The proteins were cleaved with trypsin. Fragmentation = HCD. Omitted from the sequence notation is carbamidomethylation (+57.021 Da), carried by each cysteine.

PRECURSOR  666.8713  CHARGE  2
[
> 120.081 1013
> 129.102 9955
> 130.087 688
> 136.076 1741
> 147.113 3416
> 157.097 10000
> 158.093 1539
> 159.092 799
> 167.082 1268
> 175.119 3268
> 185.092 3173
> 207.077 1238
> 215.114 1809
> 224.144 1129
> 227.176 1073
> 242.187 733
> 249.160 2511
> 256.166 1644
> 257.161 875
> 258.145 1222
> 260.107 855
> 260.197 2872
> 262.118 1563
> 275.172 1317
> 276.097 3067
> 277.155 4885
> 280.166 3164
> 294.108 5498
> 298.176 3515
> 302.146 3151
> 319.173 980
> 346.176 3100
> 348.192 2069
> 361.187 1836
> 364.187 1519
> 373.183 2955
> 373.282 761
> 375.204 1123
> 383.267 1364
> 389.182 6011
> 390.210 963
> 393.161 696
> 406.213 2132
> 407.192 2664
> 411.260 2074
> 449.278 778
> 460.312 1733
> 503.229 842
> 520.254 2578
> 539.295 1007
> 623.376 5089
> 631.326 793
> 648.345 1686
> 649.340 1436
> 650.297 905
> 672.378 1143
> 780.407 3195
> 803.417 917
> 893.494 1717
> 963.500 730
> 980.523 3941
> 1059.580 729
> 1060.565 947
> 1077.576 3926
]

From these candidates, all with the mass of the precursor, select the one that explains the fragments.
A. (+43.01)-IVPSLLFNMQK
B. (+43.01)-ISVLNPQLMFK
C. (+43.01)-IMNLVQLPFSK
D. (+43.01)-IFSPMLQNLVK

(+43.01)-IVPSLLFNMQK, choice A.

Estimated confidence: 0.99
Fragment annotation: {"157.097": "b1", "129.102": "a1", "389.182": "y3-NH3", "980.523": "y8", "1077.576": "y9", "298.176": "int PSL", "147.113": "y1", "780.407": "y6", "185.092": "int PS", "280.166": "int PSL-H2O", "520.254": "y4", "406.213": "y3", "411.260": "int PSLL", "893.494": "y7", "256.166": "b2", "262.118": "int FN", "275.172": "y2", "167.082": "int PS-H2O", "258.145": "y2-NH3", "375.204": "int LFN", "227.176": "int LL", "120.081": "imm(F)", "539.295": "y9++", "650.297": "y5-NH3", "257.161": "y2-H2O", "260.107": "int MQ", "503.229": "y4-NH3", "963.500": "y8-NH3", "393.161": "int FNM", "130.087": "y1-NH3"}